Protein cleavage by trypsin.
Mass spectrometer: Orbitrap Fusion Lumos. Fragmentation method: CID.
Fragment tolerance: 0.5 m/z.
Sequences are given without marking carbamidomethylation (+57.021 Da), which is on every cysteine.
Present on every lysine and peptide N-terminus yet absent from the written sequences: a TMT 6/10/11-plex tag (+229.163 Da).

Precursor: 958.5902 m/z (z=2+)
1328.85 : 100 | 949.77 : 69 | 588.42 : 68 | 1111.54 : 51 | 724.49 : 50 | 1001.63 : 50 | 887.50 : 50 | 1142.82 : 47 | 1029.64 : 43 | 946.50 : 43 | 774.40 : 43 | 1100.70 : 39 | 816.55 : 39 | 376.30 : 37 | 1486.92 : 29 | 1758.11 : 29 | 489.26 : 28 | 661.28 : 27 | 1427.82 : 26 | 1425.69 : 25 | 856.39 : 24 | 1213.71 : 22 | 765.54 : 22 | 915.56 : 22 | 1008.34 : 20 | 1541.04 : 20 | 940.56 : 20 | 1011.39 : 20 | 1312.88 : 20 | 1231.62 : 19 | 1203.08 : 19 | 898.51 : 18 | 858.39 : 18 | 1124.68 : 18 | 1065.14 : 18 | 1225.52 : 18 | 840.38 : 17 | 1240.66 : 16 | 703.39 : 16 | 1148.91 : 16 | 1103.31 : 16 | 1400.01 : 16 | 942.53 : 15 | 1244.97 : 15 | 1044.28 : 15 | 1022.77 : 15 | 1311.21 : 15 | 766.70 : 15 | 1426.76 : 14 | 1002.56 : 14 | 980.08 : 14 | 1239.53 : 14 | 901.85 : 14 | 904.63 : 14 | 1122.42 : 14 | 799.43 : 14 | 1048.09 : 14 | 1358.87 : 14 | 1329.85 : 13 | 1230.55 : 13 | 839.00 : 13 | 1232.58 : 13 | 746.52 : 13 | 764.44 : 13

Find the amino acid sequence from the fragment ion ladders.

From precursor m/z 958.5902 and charge 2+, the neutral mass comes to 1915.166 Da.

Take water plus a proton (19.018) as the start and read the y series from the C-terminus:
y1 376.30: +357.28 = K(+229.16)
y3 588.42: +212.12 = a gap that could be D + P, or L/I + V
y4 703.39: +114.97 = D
y5 816.55: +113.16 = L/I
y6 915.56: +99.01 = V
y7 1029.64: +114.08 = N
y8 1142.82: +113.18 = L/I
y10 1312.88: +170.06 = a gap that could be A + V, or G + L/I
y11 1400.01: +87.13 = S
y12 1486.92: +86.91 = S
From the final y ion to the whole peptide (MH+): 429.25 = a gap that could be A + E, or L/I + S, or T + V, after taking off the terminal +229.16

b ladder, starting at 1.007 for a proton, read from the N-terminus:
b? 661.28: +660.27 = a gap, not read here
b? 774.40: +113.12 = L/I
b? 887.50: +113.10 = L/I
b? 1001.63: +114.13 = N
b? 1100.70: +99.07 = V
b? 1213.71: +113.01 = L/I
b? 1328.85: +115.14 = D
b? 1427.82: +98.97 = V
b? 1541.04: +113.22 = L/I
Between the last b ion and the whole peptide (MH+ - H2O): 357.12 = K(+229.16)

b 661.28 plus y 1312.88 differs from the neutral mass plus two protons by 56.98 = G

From these steps alone: [429.25 Da]SSGLLNVLDVLK. Each L may be isoleucine.

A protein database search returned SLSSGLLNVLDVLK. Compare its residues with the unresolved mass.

429.25: (+229.16)-SL, 429.279 by calculation
Whole peptide: calculated 1915.176 Da, measured 1915.166.

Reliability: firm
Marked peaks:
376.30  y1
489.26  y2 or a3
588.42  y3
661.28  b5
703.39  y4
746.52  a6
774.40  b6
799.43  y5-NH3
816.55  y5
887.50  b7
898.51  y6-NH3
915.56  y6
949.77  precursor-H2O(2+)
1001.63  b8
1002.56  b8+i
1029.64  y7
1100.70  b9
1124.68  y8-H2O
1142.82  y8
1213.71  b10
1312.88  y10
1328.85  b11
1329.85  b11+i
1400.01  y11
1427.82  b12
1486.92  y12
1541.04  b13